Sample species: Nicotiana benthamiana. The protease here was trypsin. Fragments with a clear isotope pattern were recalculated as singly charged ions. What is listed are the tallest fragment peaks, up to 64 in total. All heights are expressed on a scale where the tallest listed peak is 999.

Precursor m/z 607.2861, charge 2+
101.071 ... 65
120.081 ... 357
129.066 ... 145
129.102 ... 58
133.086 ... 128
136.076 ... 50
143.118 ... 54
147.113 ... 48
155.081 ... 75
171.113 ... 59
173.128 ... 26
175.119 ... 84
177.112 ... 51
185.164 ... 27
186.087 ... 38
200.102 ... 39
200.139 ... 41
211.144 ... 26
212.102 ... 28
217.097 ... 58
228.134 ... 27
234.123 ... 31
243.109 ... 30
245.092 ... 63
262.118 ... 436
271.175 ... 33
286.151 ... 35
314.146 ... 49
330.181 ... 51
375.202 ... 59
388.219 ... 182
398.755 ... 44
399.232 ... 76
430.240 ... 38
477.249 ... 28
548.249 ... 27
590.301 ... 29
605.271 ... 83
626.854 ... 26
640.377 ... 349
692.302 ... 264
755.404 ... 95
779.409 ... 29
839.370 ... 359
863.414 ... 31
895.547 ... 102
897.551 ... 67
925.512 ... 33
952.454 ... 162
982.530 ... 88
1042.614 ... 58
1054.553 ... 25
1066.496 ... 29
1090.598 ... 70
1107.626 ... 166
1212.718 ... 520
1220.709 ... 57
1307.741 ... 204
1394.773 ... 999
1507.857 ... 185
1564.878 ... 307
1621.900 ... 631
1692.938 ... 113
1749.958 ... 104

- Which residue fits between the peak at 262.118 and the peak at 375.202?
  Gap 113.084: leucine or isoleucine (L/I), residue mass 113.084.

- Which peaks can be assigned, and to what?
  b2 262.118
y8 839.370
imm. F 120.081
y7 692.302
y4 388.219
y9 952.454
y6 605.271
b2-17 245.092
b3 375.202
y1-18 129.102
y1 147.113
a2 234.123
y10 1066.496
y5 548.249

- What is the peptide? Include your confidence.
  FNIFSGC[Carbamidomethyl]PSGK (very high, 99%)

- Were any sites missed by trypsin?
  It has none.